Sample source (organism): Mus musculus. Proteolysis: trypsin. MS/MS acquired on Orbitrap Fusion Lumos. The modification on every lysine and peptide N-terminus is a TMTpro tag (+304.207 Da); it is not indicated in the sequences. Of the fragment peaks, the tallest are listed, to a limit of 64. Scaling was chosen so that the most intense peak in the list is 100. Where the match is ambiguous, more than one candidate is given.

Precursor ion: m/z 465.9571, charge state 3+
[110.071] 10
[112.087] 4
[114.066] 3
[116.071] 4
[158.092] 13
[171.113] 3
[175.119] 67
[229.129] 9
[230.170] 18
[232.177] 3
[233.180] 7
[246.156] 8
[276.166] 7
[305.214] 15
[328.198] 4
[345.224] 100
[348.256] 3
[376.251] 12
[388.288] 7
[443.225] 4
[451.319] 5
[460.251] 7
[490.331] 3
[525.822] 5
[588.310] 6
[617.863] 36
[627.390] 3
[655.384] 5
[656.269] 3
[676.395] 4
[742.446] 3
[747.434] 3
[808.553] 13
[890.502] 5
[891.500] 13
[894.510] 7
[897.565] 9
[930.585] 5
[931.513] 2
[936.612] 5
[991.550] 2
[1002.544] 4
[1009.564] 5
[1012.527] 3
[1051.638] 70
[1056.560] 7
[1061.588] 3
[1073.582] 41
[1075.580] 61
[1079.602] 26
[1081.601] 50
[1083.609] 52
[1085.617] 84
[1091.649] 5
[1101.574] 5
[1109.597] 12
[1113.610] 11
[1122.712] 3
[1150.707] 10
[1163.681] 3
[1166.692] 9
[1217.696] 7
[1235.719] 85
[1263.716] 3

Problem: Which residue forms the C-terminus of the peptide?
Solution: Arginine, i.e. R.

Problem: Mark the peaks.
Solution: 175.119: y1 | 246.156: y2 | 345.224: y3 | 460.251: y4 | 588.310: y5 | 376.251: b1 | 808.553: b2 | 936.612: b3 | 1051.638: b4 | 1150.707: b5 | 158.092: y1-NH3 | 229.129: y2-NH3 | 328.198: y3-NH3 | 443.225: y4-NH3 | 348.256: a1 | 1122.712: a5 | 676.395: int(KQD) | 112.087: imm(R-NH3) | 305.214: tag ion

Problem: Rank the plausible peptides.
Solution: AKQDVAR
Confidence: very strong, 99%